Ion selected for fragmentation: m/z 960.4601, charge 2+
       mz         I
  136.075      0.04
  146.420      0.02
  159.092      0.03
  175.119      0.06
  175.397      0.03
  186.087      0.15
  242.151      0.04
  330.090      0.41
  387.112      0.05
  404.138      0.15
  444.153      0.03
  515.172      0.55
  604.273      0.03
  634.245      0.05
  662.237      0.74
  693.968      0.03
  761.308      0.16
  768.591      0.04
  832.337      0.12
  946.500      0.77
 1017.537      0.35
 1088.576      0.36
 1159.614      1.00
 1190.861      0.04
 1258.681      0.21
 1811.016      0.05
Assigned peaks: 159.092 is imm W; 175.119 is y1; 186.087 is int GQ; 242.151 is int VAA; 330.090 is b2; 387.112 is b3; 515.172 is b4; 634.245 is a5; 662.237 is b5; 761.308 is b6; 832.337 is b7; 946.500 is y8; 1017.537 is y9; 1088.576 is y10; 1159.614 is y11; 1258.681 is y12
Leading candidate: C[Pyro-carbamidomethyl]WGQFVAAAPVTMETLR
Certainty: 75%
Observed mass: 1918.906 Da

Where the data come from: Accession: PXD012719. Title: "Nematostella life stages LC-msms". Derived from Nematostella vectensis. Enzymatic digestion was performed using trypsin. The mass spectrometer was Q Exactive. Where isotope peaks gave a fragment's charge, it was converted to its singly charged m/z.